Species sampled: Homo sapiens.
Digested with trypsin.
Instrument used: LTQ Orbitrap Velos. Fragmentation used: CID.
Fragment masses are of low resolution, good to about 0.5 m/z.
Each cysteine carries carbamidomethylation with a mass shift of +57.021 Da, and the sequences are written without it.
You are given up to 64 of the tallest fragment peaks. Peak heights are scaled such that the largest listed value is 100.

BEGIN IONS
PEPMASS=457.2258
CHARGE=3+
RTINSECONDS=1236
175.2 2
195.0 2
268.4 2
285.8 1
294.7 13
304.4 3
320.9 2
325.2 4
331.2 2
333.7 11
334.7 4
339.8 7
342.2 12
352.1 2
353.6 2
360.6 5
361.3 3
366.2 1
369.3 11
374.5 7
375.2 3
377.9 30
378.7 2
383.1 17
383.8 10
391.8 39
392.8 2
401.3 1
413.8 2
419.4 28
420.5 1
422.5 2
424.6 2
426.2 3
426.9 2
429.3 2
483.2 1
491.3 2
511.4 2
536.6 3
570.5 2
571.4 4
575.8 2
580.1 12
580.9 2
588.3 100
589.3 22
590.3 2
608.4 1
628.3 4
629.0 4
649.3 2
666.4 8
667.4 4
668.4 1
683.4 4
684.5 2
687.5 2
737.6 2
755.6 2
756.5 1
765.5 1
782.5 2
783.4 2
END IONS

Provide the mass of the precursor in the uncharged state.
The m/z less the proton mass (1.00728), all multiplied by 3, is 1368.656 Da.

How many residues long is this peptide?
Number of residues: 12.

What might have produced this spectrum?
NPSRNNVPCSPK
P(correct): 0.99

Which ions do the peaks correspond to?
y3	331.2
y5	588.3
y5(2+)	294.7
y10(2+)	580.1
y11(2+)	628.3
y11(3+)	419.4
b6	683.4
b6(2+)	342.2
b7(2+)	391.8
b7-H2O(2+) or b7-NH3(2+)	383.1
y5 13C	589.3
b6 13C	684.5

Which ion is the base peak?
That's y5 at m/z 588.3, in other words the last 5 residues (PCSPK), charge 1+.

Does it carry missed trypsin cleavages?
Missed sites: 1, after R4.

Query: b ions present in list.
b6 and b7.

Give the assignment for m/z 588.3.
m/z 588.3, ion y5, the last 5 residues (PCSPK), charge 1+.